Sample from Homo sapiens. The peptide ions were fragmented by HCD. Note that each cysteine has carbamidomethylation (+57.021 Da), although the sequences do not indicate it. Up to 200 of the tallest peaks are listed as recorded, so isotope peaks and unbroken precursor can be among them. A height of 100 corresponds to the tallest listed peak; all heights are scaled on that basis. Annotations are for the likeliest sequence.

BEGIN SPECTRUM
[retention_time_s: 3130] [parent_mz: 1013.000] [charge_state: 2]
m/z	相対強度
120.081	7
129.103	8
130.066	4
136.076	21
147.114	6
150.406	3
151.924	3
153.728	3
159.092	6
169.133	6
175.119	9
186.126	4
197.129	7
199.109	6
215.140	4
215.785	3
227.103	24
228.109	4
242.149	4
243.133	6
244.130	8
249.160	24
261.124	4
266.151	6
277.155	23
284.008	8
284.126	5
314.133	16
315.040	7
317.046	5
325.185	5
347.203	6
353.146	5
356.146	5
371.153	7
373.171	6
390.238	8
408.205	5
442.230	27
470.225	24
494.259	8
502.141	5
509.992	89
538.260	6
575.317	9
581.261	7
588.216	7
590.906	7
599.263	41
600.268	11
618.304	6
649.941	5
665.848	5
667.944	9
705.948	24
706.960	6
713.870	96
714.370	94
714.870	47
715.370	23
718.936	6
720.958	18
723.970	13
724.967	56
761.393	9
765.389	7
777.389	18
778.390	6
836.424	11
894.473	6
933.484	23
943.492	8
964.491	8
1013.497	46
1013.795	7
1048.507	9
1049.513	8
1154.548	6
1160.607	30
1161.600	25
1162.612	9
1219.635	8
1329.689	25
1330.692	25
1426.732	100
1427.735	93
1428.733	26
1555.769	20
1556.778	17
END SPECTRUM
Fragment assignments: 159.092 (immonium W), 175.119 (y_1+), 199.109 (a_2+), 227.103 (b_2+), 228.109 (b_2+ M+1), 244.130 (int. SGV), 266.151 (int. PPA), 314.133 (b_3+), 347.203 (y_3+), 353.146 (b_4-H2O+), 371.153 (b_4+), 373.171 (int. ESGV), 442.230 (a_5+), 470.225 (b_5+), 494.259 (int. PPALD), 575.317 (y_5+), 581.261 (b_6-H2O+), 599.263 (b_6+), 600.268 (b_6+ M+1), 713.870 (y_13++), 714.370 (y_13++ M+1), 714.870 (y_13++ M+2), 715.370 (y_13++ M+3), 761.393 (y_6+), 933.484 (y_8+), 964.491 (y_18++), 1048.507 (y_9+), 1049.513 (y_9+ M+1), 1329.689 (y_12+), 1330.692 (y_12+ M+1), 1426.732 (y_13+), 1427.735 (y_13+ M+1), 1428.733 (y_13+ M+2), 1555.769 (y_14+), 1556.778 (y_14+ M+1)
ID: PESGVEPPALDTAWVEATR, almost certain, 99%
Chemical formula: C89H137N23O31
Theoretical neutral mass: 2023.9851 Da
Bonds covered: 13 of 18
Residues whose order the peaks leave open: P8-L10, T12-A13, V15-E16, A17-T18